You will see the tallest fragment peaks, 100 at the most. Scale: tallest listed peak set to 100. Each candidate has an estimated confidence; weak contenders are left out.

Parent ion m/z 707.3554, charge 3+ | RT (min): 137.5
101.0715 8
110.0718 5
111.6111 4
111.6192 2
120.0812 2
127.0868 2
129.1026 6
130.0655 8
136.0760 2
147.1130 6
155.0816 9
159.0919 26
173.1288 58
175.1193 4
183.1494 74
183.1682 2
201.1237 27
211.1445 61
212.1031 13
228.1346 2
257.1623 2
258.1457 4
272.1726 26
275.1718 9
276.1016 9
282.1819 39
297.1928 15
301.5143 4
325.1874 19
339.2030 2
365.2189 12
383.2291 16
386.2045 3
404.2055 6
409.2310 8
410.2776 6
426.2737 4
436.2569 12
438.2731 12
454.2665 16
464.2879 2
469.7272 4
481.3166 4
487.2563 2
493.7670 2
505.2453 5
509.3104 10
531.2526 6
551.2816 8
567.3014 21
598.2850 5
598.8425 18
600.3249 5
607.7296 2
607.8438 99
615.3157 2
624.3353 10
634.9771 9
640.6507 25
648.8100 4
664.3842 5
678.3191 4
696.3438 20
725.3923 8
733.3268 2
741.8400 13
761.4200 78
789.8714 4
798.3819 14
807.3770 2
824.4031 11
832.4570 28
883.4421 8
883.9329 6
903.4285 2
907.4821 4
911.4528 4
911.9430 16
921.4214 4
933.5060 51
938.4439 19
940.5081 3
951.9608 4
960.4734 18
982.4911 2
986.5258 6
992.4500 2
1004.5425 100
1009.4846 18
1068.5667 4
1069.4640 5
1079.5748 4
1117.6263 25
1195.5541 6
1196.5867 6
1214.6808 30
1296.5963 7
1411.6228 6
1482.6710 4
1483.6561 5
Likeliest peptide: LSPGGLLADTWANQEGTHPR
Estimated confidence: 99%
Other possibilities: none in contention
Modified residues: none
Elemental formula: C92H142N28O30
Share of listed intensity explained: 34%
Bond coverage: 15 of 19
Stretches of unproven order: L1-S2, G5-L6, A8-D9, G16-T17
Identified fragments:
| m/z | ion |
|---|---|
| 101.0715 | Q immonium |
| 110.0718 | H immonium |
| 159.0919 | W immonium |
| 173.1288 | a2 |
| 175.1193 | y1 |
| 201.1237 | b2 |
| 212.1031 | internal PGG |
| 228.1346 | internal GGL |
| 272.1726 | y2 |
| 325.1874 | internal PGGL |
| 409.2310 | y3 |
| 438.2731 | internal PGGLL |
| 469.7272 | y8++ |
| 505.2453 | y9++ |
| 509.3104 | internal PGGLLA |
| 567.3014 | y5 |
| 598.2850 | y10++ |
| 640.6507 | y18+++ |
| 648.8100 | y11++ |
| 696.3438 | y6 |
| 733.3268 | y13-NH3++ |
| 741.8400 | y13++ |
| 789.8714 | y14-NH3++ |
| 798.3819 | y14++ |
| 807.3770 | y7-NH3 |
| 824.4031 | y7 |
| 883.4421 | y16++ |
| 903.4285 | y17-NH3++ |
| 907.4821 | b10-H2O |
| 911.9430 | y17++ |
| 921.4214 | y8-NH3 |
| 938.4439 | y8 |
| 951.9608 | y18-NH3++ |
| 960.4734 | y18++ |
| 992.4500 | y9-NH3 |
| 1009.4846 | y9 |
| 1195.5541 | y10 |
| 1482.6710 | y13 |
Probable second peptide in the scan: TVPLATAPIFEQK [z=2] - y1 147.1130, y2 275.1718, y4 551.2816, y6 761.4200, y7 832.4570, y8 933.5060, y9 1004.5425, y10 1117.6263, y11 1214.6808

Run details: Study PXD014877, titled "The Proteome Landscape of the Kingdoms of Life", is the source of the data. Sample details: organism: Gallus gallus; fraction: high-pH fraction 7. Digestion protease: trypsin. Spectra from Q Exactive, fragmentation method HCD.